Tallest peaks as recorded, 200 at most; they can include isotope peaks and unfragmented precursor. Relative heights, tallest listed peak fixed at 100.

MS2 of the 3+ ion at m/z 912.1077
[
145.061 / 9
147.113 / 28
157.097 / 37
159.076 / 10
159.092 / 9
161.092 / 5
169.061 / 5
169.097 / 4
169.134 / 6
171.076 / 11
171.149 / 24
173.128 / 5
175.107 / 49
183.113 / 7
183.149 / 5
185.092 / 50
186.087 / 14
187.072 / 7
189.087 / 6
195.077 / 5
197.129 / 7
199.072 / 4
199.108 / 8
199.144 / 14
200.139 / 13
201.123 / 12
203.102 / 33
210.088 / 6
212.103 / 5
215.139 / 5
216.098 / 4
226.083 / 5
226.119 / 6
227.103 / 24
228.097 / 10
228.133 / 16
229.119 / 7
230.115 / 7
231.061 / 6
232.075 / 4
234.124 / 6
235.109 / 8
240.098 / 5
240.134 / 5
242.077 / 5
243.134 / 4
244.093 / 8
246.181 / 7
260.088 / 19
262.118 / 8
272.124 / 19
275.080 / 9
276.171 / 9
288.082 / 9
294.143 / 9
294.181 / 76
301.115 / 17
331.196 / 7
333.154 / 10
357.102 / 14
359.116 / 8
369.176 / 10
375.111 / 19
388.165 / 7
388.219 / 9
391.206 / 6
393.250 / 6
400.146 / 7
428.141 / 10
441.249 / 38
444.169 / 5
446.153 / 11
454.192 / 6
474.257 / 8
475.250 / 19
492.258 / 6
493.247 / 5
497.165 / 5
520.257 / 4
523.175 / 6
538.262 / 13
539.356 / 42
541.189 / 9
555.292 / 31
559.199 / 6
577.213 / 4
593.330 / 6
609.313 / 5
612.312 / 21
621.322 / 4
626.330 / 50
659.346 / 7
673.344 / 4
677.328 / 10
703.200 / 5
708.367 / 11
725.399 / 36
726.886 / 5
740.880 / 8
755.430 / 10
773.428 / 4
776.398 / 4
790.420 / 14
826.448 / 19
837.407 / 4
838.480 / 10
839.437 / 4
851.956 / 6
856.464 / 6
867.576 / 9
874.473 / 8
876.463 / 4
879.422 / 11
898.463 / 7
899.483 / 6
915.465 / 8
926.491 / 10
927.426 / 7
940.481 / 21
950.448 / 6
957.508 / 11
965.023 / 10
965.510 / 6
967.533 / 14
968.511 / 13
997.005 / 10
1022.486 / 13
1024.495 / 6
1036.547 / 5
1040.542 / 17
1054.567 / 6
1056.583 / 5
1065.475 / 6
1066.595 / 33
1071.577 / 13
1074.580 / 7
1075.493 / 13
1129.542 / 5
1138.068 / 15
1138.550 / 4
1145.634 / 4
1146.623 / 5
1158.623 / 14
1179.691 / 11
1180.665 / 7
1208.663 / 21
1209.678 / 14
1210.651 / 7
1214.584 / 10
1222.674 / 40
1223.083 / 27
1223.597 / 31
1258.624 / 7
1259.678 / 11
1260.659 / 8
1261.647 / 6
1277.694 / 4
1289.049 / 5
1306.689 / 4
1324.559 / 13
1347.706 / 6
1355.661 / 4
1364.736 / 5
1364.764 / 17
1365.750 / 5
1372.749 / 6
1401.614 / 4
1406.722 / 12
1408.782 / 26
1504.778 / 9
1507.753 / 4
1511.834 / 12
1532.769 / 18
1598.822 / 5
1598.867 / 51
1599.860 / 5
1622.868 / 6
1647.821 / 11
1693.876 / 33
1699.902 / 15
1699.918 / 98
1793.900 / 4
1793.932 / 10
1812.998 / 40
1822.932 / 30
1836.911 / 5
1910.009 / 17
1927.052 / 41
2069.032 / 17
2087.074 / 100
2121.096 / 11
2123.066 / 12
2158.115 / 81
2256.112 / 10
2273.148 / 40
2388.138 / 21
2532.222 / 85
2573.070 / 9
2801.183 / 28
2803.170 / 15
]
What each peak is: 145.061 = int(SG) | 147.113 = y1 | 159.076 = int(DA-CO) | 161.092 = int(TS-CO) | 169.097 = int(PA) | 171.076 = int(TS-H2O) | 173.128 = int(TV-CO) | 175.107 = a2 | 183.113 = int(TV-H2O) | 185.092 = b2-H2O | 186.087 = int(AN) | 187.072 = int(DA) | 189.087 = int(TS) | 197.129 = int(LT-H2O) | 200.139 = int(NL-CO) | 201.123 = int(TV) | 203.102 = b2 | 215.139 = int(LT) | 228.133 = int(NL) | 231.061 = int(DD) | 232.075 = int(AC(cam)) | 234.124 = int(NF-CO) | 235.109 = int(SF) | 242.077 = int(SGD-H2O) | 260.088 = int(SGD) | 262.118 = int(NF) | 272.124 = b3-H2O | 275.080 = int(C(cam)N) | 276.171 = y2-H2O | 288.082 = int(GDD) | 294.181 = y2 | 333.154 = int(ANF) | 388.165 = int(C(cam)NL) | 391.206 = int(SFR) | 441.249 = y3 | 444.169 = b5-H2O | 492.258 = int(TSFR) | 538.262 = y4-NH3 | 555.292 = y4 | 559.199 = b6-H2O | 577.213 = b6 | 626.330 = y5 | 708.367 = y6-NH3 | 725.399 = y6 | 826.448 = y7 | 1208.663 = y11 | 1214.584 = y22-NH3^2 | 1364.764 = y12 | 1511.834 = y13 | 1598.867 = y14 | 1599.860 = y14 iso1 | 1699.918 = y15 | 1812.998 = y16 | 1910.009 = y17-NH3 | 1927.052 = y17 | 2087.074 = y18 | 2158.115 = y19 | 2256.112 = y20-NH3 | 2273.148 = y20 | 2532.222 = y23
Top candidate: TTSGDDAC(cam)NLTSFRPATLTVANFFK
Confidence: secure
Modifications: carbamidomethylation on C8 | Matched intensity: 48% | Cleavages seen: 18 of 24 | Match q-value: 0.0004 | Protein: Dedicator of cytokinesis 7 (Dock7, A0A8C2MF64) | Neutral mass: 2733.301 Da

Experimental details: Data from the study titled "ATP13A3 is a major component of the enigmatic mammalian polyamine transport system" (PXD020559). The material is from Cricetulus griseus. Recorded for this sample: strain: CHO cells; material: cells; extract: membrane fraction. Protease for the digest: trypsin. These spectra were measured on Q Exactive HF. The software merged each recognised isotope cluster into one peak at charge 1.